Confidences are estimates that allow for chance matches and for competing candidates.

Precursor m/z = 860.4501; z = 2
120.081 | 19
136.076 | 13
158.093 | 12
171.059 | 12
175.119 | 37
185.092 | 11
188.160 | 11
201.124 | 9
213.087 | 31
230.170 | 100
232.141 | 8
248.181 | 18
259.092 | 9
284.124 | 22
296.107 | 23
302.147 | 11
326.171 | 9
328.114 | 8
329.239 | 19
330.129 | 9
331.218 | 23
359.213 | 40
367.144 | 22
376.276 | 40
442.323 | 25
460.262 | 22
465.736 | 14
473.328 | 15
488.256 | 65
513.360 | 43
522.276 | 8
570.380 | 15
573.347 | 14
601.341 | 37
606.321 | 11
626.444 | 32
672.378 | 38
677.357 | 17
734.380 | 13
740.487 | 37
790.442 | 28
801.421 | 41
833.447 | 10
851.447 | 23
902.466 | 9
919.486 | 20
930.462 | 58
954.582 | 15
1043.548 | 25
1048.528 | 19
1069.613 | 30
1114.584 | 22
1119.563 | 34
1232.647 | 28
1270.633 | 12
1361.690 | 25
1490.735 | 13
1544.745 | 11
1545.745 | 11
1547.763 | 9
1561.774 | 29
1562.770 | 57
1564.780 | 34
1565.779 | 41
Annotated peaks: 158.09 (y1-NH3); 175.12 (y1); 201.12 (int. SL); 230.17 (tag ion); 232.14 (y2); 259.09 (int. EE); 302.15 (y3-NH3); 330.13 (int. AEE); 331.22 (a1); 359.21 (b1); 460.26 (a2); 488.26 (b2); 573.35 (a3); 601.34 (b3); 606.32 (y6); 672.38 (b4); 677.36 (y7); 790.44 (y8); 801.42 (b5); 851.45 (parent-H2O++); 902.47 (y9-NH3); 919.49 (y9); 930.46 (b6); 1043.55 (b7); 1048.53 (y10); 1114.58 (b8); 1119.56 (y11); 1232.65 (y12); 1270.63 (b10-H2O); 1361.69 (y13)
Possible sequences:
  (+229.16)-EELAEELASSLSGR [0.99]
Modifications: a TMT 6/10/11-plex tag on the N-terminus; Monoisotopic mass: 1718.8889 Da; Bonds covered: 10 of 13; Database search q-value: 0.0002; Protein match: Myosin-11 (MYH11, P35749); Residues: 1711-1724; Taxon: Homo sapiens

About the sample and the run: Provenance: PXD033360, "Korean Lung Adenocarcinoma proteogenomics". The sample was prepared from Homo sapiens. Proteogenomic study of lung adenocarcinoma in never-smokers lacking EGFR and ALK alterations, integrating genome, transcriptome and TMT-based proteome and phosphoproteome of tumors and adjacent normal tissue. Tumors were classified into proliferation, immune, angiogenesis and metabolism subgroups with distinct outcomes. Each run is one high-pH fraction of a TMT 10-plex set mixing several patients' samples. Conditions of this sample: material: lung tissue; clinical group: never-smoker lung adenocarcinoma without EGFR or ALK alteration; extract: tryptic peptides, high-pH reversed-phase fraction, global proteome; fraction: 9. Digested with trypsin. Fragment spectra were generated by HCD and measured on Q Exactive.